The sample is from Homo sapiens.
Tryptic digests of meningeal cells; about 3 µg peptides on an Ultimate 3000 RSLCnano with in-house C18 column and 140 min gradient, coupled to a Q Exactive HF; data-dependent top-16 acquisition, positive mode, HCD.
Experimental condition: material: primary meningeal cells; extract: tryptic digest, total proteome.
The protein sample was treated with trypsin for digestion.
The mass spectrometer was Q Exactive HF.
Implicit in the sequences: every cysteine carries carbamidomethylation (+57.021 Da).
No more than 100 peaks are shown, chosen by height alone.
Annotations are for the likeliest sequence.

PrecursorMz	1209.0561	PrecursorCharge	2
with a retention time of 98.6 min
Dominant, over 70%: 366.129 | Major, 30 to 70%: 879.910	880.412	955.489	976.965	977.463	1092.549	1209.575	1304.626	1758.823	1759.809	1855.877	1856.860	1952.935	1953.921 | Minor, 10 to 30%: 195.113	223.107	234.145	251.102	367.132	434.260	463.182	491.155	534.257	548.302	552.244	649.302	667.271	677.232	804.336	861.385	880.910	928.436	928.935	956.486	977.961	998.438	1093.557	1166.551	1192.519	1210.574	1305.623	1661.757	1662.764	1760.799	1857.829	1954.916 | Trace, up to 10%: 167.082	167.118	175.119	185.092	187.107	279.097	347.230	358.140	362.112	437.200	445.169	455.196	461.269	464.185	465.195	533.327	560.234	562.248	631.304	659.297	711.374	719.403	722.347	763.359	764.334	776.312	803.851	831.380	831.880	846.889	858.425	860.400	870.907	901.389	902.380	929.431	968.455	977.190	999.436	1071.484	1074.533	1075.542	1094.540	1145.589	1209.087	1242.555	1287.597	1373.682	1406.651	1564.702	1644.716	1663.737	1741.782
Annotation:
234.145 y2 +SK
347.230 y3 +I
461.269 y4 +N
548.302 y5 +S
711.374 y6 +Y
858.425 y7 +F
955.489 y8 +P
1092.549 y9 +H
1304.626 y11 +PD
1564.702 y13 +ME
1661.757 y14 +P
831.380 y14^2+
1758.823 y15 +P
879.910 y15^2+
1855.877 y16 +P
928.436 y16^2+
1952.935 y17 +P
976.965 y17^2+
251.102 b2 +SY
366.129 b3 +D
465.195 b4 +V
562.248 b5 +P
659.297 b6 +P
1074.533 y9-18
1287.597 y11-17
1644.716 y14-17
1741.782 y15-17
870.907 y15-18^2+
968.455 y17-17^2+
1192.519 b11-18
223.107 a2
437.200 a4
534.257 a5
631.304 a6
167.118 int. PP-28
195.113 int. PP
279.097 int. YD
358.140 int. PME
455.196 int. PPME
552.244 int. PPPME
649.302 int. PPPPME
667.271 int. PPMEPD
722.347 int. PFYSNI
367.132 b3 isotope
831.880 y14^2+ isotope
880.412 y15^2+ isotope
880.910 y15^2+ 2nd isotope
928.935 y16^2+ isotope
929.431 y16^2+ 2nd isotope
956.486 y8 isotope
977.463 y17^2+ isotope
977.961 y17^2+ 2nd isotope
1075.542 y9-18 isotope
1093.557 y9 isotope
1305.623 y11 isotope
1662.764 y14 isotope
Proposed peptide: SYDVPPPPMEPDHPFYSNISK (high, 99%)
Elemental formula: C111H157N25O34S; Calculated mass: 2416.1045 Da; Error: -2.9 ppm; Cleavages seen: 16 of 20; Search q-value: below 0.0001; Precursor neutral mass: 2416.098 Da; Order taken from the database: S1-Y2, M9-E10, P11-D12, S20-K21